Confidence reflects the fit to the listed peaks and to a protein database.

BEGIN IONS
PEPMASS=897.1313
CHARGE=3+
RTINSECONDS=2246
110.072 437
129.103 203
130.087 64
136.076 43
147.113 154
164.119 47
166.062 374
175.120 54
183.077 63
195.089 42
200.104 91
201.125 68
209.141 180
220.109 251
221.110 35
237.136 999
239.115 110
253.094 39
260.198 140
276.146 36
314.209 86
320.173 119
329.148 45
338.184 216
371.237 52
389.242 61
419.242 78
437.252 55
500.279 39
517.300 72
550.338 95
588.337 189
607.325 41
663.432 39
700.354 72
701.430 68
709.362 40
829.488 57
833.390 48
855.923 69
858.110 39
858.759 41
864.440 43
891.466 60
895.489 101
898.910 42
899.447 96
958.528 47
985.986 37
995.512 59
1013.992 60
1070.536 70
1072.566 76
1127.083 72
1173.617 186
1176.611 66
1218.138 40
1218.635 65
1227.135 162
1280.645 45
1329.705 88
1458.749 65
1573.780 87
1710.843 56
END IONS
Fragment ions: nothing assigned
Matches: unknown

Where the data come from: Proteins were proteolysed with trypsin. MS/MS fragmentation: HCD.